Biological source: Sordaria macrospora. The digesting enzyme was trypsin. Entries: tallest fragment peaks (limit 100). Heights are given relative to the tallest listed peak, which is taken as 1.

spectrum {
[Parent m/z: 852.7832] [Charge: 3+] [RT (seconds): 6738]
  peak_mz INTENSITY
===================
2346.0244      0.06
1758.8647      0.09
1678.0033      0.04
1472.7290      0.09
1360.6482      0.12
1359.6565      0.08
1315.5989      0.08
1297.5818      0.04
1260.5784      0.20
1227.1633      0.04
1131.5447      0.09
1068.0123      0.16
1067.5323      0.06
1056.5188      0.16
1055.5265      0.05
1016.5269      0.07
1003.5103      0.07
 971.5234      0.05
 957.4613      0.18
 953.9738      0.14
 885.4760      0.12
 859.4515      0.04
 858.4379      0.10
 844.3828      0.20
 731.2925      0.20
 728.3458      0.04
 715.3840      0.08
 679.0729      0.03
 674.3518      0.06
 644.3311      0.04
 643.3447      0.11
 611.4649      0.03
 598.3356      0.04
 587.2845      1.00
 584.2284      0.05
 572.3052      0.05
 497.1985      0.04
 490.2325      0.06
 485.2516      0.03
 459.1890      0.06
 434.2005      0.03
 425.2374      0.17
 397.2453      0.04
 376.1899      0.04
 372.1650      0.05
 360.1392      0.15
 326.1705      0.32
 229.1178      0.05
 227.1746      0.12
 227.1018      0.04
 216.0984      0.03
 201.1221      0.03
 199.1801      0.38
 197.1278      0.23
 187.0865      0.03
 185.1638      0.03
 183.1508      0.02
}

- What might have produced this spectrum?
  {"LIPVEVFASQLVEDMGLKPPMDK": "near certain, 99%"}

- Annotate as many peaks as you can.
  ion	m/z
y4	490.2325
y5	587.2845
y6	715.3840
y8	885.4760
y9	1016.5269
y10	1131.5447
y11	1260.5784
y12	1359.6565
y13	1472.7290
y16	1758.8647
y19++	1067.5323
b2	227.1746
a2	199.1801
internal-PV	197.1278
internal-VE-CO	201.1221
internal-SQ	216.0984
internal-VE	229.1178
internal-PVE	326.1705
internal-PVEV	425.2374
internal-FASQ	434.2005
internal-PVEVF	572.3052
internal-PVEVFA	643.3447
y12 13C	1360.6482